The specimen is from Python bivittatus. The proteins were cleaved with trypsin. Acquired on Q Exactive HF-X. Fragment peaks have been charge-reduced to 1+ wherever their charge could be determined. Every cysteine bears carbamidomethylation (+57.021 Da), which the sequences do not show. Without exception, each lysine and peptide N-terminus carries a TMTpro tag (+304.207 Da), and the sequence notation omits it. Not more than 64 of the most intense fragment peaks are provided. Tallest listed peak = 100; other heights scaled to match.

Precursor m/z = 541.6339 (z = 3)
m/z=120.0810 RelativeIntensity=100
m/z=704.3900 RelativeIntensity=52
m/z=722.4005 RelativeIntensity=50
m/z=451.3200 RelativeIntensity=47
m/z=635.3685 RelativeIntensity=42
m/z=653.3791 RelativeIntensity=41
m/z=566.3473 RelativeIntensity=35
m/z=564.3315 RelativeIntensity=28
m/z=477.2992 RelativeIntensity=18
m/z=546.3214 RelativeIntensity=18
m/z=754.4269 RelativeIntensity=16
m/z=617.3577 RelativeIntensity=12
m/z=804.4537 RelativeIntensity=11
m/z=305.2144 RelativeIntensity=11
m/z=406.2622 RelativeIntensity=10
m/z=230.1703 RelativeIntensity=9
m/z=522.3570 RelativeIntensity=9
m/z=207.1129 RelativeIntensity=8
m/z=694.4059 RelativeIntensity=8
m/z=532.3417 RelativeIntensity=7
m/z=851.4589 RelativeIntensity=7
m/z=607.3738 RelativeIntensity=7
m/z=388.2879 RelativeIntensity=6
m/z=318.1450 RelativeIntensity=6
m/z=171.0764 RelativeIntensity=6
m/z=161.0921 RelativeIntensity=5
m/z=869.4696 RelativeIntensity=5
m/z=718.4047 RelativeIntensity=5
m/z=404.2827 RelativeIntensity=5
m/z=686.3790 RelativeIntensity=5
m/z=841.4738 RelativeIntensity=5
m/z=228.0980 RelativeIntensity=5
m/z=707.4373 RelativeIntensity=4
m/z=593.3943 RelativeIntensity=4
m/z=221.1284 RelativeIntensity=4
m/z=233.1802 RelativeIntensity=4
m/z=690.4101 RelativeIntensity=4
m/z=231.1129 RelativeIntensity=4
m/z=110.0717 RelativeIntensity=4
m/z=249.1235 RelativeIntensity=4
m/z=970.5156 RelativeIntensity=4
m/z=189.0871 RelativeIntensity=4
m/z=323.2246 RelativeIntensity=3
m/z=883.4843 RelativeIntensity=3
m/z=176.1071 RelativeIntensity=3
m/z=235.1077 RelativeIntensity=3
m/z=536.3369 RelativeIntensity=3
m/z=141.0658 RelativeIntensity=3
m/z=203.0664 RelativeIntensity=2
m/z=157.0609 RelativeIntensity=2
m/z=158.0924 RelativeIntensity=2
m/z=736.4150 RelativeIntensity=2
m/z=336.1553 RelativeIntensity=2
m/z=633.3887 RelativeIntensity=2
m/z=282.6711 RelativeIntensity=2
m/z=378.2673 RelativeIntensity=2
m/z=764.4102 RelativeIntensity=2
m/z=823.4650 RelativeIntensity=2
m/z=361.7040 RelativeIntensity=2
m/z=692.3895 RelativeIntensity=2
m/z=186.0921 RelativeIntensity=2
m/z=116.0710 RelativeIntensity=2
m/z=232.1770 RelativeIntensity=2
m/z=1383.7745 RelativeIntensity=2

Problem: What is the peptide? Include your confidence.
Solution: TASASFTSDK (0.99)

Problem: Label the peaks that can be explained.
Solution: 120.0810 (immonium F), 704.3900 (b5-H2O), 722.4005 (b5), 451.3200 (y1), 635.3685 (b4), 653.3791 (y3), 566.3473 (y2), 564.3315 (b3), 477.2992 (b2), 546.3214 (b3-H2O), 754.4269 (y4), 617.3577 (b4-H2O), 305.2144 (tag ion), 406.2622 (b1), 207.1129 (int. SF-CO), 694.4059 (a5), 851.4589 (b6-H2O), 607.3738 (a4), 318.1450 (int. SFT-H2O), 171.0764 (int. TS-H2O), 161.0921 (int. TS-CO), 869.4696 (b6), 841.4738 (a6), 221.1284 (int. FT-CO), 231.1129 (int. FT-H2O), 249.1235 (int. FT), 970.5156 (b7), 189.0871 (int. TS), 883.4843 (y5-H2O), 235.1077 (int. SF), 536.3369 (a3), 203.0664 (int. SD), 736.4150 (y4-H2O), 336.1553 (int. SFT), 378.2673 (a1)

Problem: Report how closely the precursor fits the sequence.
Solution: Theoretical m/z = 541.6342, thus error = -0.6 ppm.

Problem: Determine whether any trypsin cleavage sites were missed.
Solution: It has none.